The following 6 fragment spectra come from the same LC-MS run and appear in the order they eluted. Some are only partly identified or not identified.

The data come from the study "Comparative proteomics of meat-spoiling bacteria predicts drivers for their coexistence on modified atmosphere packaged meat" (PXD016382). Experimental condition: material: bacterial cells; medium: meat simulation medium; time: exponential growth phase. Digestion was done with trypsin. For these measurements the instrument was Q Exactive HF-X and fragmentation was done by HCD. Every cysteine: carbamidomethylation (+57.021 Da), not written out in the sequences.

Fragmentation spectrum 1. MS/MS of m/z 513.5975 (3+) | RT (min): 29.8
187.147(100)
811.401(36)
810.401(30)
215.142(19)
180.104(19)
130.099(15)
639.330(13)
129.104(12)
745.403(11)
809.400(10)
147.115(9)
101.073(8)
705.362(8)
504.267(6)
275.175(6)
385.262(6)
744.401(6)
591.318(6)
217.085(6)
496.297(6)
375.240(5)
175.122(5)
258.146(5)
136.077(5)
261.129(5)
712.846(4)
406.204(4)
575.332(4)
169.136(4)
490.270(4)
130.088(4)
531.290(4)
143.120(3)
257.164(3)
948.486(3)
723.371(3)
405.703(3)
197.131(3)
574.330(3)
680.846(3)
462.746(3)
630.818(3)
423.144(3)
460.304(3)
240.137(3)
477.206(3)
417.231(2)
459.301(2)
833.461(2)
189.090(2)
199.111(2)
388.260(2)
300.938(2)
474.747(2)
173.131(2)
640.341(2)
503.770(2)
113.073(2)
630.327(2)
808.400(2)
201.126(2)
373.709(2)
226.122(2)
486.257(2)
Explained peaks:
y11^2+: 639.330
y6: 705.362
y5: 591.318
y3: 375.240
y1: 175.122
b2: 261.129
y12^2+: 712.846
y4: 490.270
y9^2+: 531.290
y8: 948.486
b2-CH4SO: 197.131
y12-CH4SO^2+: 680.846
y11-NH3^2+: 630.818
b4: 477.206
y7^2+: 417.231
y7: 833.461
y8^2+: 474.747
y11-H2O^2+: 630.327
Candidate peptides:
  LM(ox)SEIDKNTDVTR as its M+1 isotope, probability 0.99
Calculated mass: 1536.7454 Da | Bonds covered: 10 of 12

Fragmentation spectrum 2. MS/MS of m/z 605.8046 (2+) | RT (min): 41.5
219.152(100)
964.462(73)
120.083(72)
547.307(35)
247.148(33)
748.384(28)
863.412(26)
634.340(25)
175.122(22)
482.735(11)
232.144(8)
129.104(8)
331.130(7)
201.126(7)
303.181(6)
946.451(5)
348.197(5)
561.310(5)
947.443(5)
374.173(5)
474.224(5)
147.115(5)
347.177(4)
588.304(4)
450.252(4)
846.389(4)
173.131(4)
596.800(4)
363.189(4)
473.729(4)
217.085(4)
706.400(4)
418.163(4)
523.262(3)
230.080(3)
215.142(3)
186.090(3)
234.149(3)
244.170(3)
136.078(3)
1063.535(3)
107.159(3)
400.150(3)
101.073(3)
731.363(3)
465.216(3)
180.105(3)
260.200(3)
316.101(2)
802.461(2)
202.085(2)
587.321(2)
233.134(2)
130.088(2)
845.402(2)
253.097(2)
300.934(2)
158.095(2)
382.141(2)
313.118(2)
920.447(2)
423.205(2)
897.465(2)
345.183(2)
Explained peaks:
a2: 219.152
y9: 964.462
imm F: 120.083
y5: 547.307
b2: 247.148
y7: 748.384
y8: 863.412
y6: 634.340
y1: 175.122
y9^2+: 482.735
y2: 232.144
int TN(deam)N: 331.130
int VT: 201.126
y3: 303.181
y9-H2O: 946.451
b3: 348.197
y9-NH3: 947.443
y9-NH3^2+: 474.224
y4: 450.252
y8-NH3: 846.389
int VT-CO: 173.131
prec-H2O^2+: 596.800
y9-H2O^2+: 473.729
int TN(deam): 217.085
int TN(deam)NS: 418.163
y10-H2O^2+: 523.262
int N(deam)N: 230.080
y10: 1063.535
y7-NH3: 731.363
int NS: 202.085
y8-H2O: 845.402
y1-NH3: 158.095
int TN(deam)N-H2O: 313.118
y8-H2O^2+: 423.205
Candidate peptides:
  FVTN(deam)NSPFAGR, probability 0.99
Calculated mass: 1209.5778 Da | Mass error: +13.9 ppm | Bonds covered: 10 of 10

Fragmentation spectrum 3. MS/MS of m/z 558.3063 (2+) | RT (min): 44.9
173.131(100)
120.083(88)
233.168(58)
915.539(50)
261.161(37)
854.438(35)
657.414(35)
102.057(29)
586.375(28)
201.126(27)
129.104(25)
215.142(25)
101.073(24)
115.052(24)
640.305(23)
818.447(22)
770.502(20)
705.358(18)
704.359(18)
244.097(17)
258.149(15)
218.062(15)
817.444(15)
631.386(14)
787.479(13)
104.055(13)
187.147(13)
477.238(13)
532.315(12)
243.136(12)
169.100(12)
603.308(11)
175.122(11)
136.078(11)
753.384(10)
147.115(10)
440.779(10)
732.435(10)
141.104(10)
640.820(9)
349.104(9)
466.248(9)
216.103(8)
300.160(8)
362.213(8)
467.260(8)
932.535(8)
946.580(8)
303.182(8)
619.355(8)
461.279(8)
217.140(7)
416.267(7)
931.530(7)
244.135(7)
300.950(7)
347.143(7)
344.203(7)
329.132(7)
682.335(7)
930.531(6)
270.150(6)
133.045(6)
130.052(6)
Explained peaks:
imm F: 120.083
a2: 233.168
b2: 261.161
b7: 854.438
imm E: 102.057
y1-H2O: 129.104
y5: 640.305
y4: 477.238
imm Y: 136.078
y6: 753.384
y1: 147.115
b3: 362.213
y2-NH3: 244.135
b3-H2O: 344.203
Candidate peptides:
  FLTLYSENK as its M+1 isotope, probability 0.90
Calculated mass: 1113.5706 Da | Bonds covered: 6 of 8

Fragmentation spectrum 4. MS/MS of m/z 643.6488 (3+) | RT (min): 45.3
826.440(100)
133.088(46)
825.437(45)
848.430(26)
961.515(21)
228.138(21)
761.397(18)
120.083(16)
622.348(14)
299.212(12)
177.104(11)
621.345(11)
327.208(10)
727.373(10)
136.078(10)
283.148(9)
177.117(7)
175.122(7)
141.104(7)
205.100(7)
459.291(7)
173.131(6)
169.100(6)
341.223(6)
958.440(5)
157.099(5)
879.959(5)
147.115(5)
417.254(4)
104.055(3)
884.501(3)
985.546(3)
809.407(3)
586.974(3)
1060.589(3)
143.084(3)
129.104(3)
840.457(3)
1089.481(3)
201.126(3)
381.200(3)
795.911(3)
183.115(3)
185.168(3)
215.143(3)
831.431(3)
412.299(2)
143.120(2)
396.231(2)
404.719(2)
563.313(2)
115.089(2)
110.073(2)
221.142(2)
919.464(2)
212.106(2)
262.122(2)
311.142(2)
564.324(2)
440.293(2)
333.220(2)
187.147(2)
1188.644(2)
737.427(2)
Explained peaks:
y7: 727.373
imm Y: 136.078
a2: 173.131
b9: 958.440
y1: 147.115
imm M: 104.055
y1-H2O: 129.104
y8: 840.457
b10: 1089.481
b2: 201.126
b2-H2O: 183.115
imm H: 110.073
Candidate peptides:
  SIAGHEAYEMLGTYSATK, probability 0.70

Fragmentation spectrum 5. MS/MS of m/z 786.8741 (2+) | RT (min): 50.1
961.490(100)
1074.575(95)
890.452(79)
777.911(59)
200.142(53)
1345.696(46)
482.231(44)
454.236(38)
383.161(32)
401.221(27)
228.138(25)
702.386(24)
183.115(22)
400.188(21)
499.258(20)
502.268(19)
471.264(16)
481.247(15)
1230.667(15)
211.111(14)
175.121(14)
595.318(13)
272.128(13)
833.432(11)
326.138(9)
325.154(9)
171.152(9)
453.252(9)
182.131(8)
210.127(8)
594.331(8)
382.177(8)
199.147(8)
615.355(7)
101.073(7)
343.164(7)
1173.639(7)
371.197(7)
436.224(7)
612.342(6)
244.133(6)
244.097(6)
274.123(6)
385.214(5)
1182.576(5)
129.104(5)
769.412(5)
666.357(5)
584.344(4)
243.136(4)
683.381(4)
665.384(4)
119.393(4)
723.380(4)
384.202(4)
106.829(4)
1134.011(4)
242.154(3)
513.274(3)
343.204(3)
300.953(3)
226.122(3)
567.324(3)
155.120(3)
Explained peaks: no assignments
Candidate peptides: not identified

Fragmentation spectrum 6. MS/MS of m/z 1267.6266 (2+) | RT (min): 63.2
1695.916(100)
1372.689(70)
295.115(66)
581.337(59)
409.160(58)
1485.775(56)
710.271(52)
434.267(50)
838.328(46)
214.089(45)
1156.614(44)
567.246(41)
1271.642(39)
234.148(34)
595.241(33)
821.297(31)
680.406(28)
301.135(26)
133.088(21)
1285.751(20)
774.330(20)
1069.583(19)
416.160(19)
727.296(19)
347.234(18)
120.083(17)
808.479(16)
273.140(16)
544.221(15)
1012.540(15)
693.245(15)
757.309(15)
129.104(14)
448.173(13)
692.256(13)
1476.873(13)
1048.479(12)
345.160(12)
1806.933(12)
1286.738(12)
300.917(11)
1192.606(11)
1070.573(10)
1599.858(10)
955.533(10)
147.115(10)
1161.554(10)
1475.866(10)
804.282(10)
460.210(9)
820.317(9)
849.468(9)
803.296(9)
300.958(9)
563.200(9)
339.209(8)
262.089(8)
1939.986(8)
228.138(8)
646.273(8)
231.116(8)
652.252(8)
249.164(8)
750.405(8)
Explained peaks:
y16: 1695.916
y13: 1372.689
b2: 295.115
y5: 581.337
b3: 409.160
y14: 1485.775
b5: 710.271
y4: 434.267
b6: 838.328
y11: 1156.614
a4: 567.246
y12: 1271.642
y2: 234.148
b4: 595.241
b6-NH3: 821.297
y6: 680.406
int NW: 301.135
b6-CH4SO: 774.330
y10: 1069.583
int NWD: 416.160
y3: 347.234
imm F: 120.083
int NW-CO: 273.140
int NWDQ: 544.221
b5-NH3: 693.245
y1-H2O: 129.104
int M(ox)NW: 448.173
b5-H2O: 692.256
b3-CH4SO: 345.160
y17-NH3: 1806.933
y8: 955.533
y1: 147.115
b9: 1161.554
b6-H2O: 820.317
int M(ox)NWD: 563.200
int QPI: 339.209
int M(ox)N: 262.089
int QV: 228.138
b5-CH4SO: 646.273
b2-CH4SO: 231.116
Candidate peptides:
  FM(ox)NWDQPILTDSGGFQVFSLSK as its M+1 isotope, probability 0.99
Calculated mass: 2532.1995 Da | Bonds covered: 17 of 21